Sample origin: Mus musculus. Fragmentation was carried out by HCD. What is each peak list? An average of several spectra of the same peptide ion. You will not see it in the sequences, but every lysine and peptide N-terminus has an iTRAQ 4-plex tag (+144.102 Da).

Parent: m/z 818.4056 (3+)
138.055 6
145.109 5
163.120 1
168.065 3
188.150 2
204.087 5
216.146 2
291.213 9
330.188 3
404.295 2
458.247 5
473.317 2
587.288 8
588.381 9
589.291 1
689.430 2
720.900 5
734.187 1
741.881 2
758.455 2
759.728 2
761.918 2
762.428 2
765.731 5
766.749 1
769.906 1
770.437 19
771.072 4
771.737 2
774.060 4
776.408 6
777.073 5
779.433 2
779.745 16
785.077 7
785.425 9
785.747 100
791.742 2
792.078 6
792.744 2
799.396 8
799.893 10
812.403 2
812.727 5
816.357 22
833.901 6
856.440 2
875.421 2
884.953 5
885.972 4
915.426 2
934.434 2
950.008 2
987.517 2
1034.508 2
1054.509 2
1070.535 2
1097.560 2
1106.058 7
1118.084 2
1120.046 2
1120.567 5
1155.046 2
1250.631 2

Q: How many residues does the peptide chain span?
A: 20 residues in total.

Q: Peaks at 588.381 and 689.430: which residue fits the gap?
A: Delta = 101.049; match: threonine (T) (residue mass 101.048).

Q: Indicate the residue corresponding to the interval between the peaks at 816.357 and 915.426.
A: For a gap of 99.069, the match is valine (V), with residue mass 99.068.

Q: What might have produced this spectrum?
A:
1. ANQEGGDVPGTRRDS[Phospho]TPSLK (0.90)
2. ANQEGGDVPGTRRDST[Phospho]PSLK (0.05)

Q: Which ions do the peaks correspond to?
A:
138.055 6 none
145.109 5 whole tag
163.120 1 none
168.065 3 none
188.150 2 a1
204.087 5 none
216.146 2 b1
291.213 9 y1
330.188 3 b2
404.295 2 y2
458.247 5 b3
473.317 2 y3-H2O
587.288 8 b4
588.381 9 y4
589.291 1 none
689.430 2 y5
720.900 5 y12-H3PO4^2+
734.187 1 none
741.881 2 b13^2+
758.455 2 y6-H3PO4
759.728 2 none
761.918 2 none
762.428 2 none
765.731 5 none
766.749 1 none
769.906 1 none
770.437 19 y13-H3PO4^2+
771.072 4 none
771.737 2 none
774.060 4 none
776.408 6 none
777.073 5 none
779.433 2 none
779.745 16 none
785.077 7 none
785.425 9 none
785.747 100 p-H3PO4^3+
791.742 2 none
792.078 6 none
792.744 2 none
799.396 8 b14^2+
799.893 10 b14^2+ iso1
812.403 2 p-H2O^3+
812.727 5 p-NH3^3+
816.357 22 b7
833.901 6 b15-H3PO4^2+
856.440 2 none
875.421 2 none
884.953 5 none
885.972 4 none
915.426 2 b8
934.434 2 none
950.008 2 none
987.517 2 none
1034.508 2 none
1054.509 2 none
1070.535 2 y19-H3PO4^2+
1097.560 2 none
1106.058 7 none
1118.084 2 none
1120.046 2 none
1120.567 5 none
1155.046 2 none
1250.631 2 none